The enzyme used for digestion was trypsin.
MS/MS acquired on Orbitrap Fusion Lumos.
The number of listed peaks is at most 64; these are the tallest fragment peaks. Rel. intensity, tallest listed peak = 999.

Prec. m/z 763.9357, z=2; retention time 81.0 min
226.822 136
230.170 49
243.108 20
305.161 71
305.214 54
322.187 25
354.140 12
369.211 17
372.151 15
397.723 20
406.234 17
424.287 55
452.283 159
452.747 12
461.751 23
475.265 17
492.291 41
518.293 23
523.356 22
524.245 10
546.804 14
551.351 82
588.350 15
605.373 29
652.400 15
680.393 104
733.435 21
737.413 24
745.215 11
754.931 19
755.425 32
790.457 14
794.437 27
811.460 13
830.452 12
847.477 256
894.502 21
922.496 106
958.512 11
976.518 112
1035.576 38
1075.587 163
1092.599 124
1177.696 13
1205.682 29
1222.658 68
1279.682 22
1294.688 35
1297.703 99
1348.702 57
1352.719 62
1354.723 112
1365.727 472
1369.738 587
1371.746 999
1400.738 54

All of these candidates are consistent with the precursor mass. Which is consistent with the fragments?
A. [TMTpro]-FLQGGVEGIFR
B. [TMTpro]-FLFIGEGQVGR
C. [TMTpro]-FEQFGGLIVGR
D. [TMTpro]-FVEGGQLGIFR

Candidate D: [TMTpro]-FVEGGQLGIFR. Matched b and y ion counts: 7 for A, 2 for B, 2 for C and 17 for D.

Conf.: 0.99
Assignments: 243.11 -> GGQ internal | 305.16 -> y2-NH3 | 305.21 -> cleaved tag | 322.19 -> y2 | 372.15 -> EGGQ internal | 424.29 -> a1 | 452.28 -> b1 | 475.27 -> y4-NH3 | 492.29 -> y4 | 523.36 -> a2 | 551.35 -> b2 | 588.35 -> y5-NH3 | 605.37 -> y5 | 652.40 -> a3 | 680.39 -> b3 | 733.44 -> y6 | 737.41 -> b4 | 754.93 -> prec-H2O^2+ | 755.43 -> prec-NH3^2+ | 790.46 -> y7 | 794.44 -> b5 | 830.45 -> y8-NH3 | 847.48 -> y8 | 894.50 -> a6 | 922.50 -> b6 | 958.51 -> y9-H2O | 976.52 -> y9 | 1035.58 -> b7 | 1075.59 -> y10 | 1092.60 -> b8 | 1177.70 -> a9 | 1205.68 -> b9